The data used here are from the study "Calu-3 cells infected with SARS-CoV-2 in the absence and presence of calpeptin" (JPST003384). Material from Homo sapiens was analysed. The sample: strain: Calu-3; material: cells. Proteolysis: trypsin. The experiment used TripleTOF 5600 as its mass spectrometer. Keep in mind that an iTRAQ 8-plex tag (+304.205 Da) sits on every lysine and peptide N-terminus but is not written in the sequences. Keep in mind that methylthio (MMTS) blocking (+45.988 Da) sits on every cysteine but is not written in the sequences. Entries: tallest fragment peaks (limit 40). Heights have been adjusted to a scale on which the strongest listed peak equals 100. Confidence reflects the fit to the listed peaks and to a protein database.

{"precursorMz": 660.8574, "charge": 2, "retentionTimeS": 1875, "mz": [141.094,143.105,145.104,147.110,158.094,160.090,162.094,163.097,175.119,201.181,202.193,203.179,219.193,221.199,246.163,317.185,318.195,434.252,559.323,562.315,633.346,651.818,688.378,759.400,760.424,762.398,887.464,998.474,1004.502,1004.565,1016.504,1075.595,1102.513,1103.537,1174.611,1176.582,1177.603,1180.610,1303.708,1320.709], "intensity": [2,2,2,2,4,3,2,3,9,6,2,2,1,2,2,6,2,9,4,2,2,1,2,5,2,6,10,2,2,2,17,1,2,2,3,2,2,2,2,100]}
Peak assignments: 175.119 y1, 559.323 y5, 759.400 y7, 887.464 y8, 434.252 b1, 562.315 b2, 633.346 b3, 762.398 b4, 1004.502 b6, 158.094 y1-NH3, 1320.709 prec
Putative peptide: EQAELEAAR [99%]
Calculated monoisotopic mass: 1319.6988 Da; Matched intensity: 65%; Neutral mass: 1319.700 Da; Residues whose order the peaks leave open: L5-E6